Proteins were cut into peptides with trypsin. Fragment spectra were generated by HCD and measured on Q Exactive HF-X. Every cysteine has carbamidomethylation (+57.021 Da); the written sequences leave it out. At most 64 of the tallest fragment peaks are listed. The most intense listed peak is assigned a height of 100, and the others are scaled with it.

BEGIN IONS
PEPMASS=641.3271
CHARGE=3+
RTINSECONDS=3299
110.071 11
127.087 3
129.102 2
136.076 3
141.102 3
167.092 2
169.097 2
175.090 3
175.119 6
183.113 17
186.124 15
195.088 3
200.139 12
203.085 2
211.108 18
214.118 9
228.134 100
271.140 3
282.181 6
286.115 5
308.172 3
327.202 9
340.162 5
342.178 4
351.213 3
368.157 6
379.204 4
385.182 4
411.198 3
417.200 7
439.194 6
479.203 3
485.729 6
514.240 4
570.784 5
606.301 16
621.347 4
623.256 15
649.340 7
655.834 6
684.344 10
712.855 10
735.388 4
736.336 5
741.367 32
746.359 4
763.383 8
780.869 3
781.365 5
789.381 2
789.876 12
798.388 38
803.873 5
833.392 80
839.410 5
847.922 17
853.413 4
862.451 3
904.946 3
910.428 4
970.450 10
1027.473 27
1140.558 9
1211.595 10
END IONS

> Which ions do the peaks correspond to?
110.071 imm. H, 167.092 int(GH-CO), 175.119 y1, 186.124 int(NV-CO), 195.088 int(GH), 200.139 a2, 211.108 b2-NH3, 214.118 int(NV), 228.134 b2, 271.140 int(VNG), 286.115 int(NGGG), 308.172 int(LGH), 327.202 b3, 385.182 int(NVNG), 417.200 y8(2+), 479.203 y4, 485.729 y9(2+), 514.240 y10(2+), 570.784 y11(2+), 606.301 y12(2+), 623.256 y6, 655.834 y13(2+), 684.344 y14(2+), 712.855 y15(2+), 736.336 y7, 741.367 y16(2+), 789.381 y17-H2O(2+), 789.876 y17-NH3(2+), 798.388 y17(2+), 833.392 y8, 839.410 y18-NH3(2+), 847.922 y18(2+), 904.946 y19(2+), 970.450 y9, 1027.473 y10, 1140.558 y11, 1211.595 y12

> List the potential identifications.
LNVNGGGVALGHPIGSSGCR (0.99)

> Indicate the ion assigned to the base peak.
The peak at m/z 228.134 comes from b2, that is, the first 2 residues (LN), charge 1+.

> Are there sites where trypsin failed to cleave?
No missed cleavages.